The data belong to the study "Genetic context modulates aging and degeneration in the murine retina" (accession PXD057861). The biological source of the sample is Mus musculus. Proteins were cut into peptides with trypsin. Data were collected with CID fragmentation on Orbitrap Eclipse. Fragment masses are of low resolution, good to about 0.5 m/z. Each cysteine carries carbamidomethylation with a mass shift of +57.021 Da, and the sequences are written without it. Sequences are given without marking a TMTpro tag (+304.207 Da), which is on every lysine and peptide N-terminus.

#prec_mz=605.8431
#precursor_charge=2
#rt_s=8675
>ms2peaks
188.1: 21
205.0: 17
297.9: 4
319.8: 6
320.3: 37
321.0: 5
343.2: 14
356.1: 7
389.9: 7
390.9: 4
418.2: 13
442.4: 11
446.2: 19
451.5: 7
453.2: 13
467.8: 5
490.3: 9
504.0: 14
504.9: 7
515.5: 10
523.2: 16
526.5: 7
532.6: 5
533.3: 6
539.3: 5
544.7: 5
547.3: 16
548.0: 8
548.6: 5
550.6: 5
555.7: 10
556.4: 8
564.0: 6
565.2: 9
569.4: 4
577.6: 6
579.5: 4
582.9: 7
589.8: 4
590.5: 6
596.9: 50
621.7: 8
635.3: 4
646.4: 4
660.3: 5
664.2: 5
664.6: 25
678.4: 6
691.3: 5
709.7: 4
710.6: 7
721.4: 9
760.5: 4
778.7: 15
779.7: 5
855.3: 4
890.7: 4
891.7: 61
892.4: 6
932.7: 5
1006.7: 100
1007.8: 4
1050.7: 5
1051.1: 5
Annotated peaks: 205.0 (y1), 320.3 (y2), 490.3 (y4), 547.3 (y5), 418.2 (b1), 565.2 (b2), 664.6 (b3), 721.4 (b4), 778.7 (b5), 891.7 (b6), 1006.7 (b7), 760.5 (b5-H2O), 596.9 (prec-H2O++), 779.7 (b5 isotope), 1007.8 (b7 isotope)
Likeliest peptide: LFVGGLDW
Match confidence: 99%
Modifications: only the fixed ones
Molecular formula: C53[13C]7H88N10[15N]2O14
Monoisotopic mass: 1209.6718 Da
Error: -0.2 ppm
Matched intensity: 52%
Backbone bonds with an ion: 7 of 7
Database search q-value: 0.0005
From protein: DAZ-associated protein 1 (Dazap1, Q9JII5)
Species: Mus musculus
Stretches of unproven order: none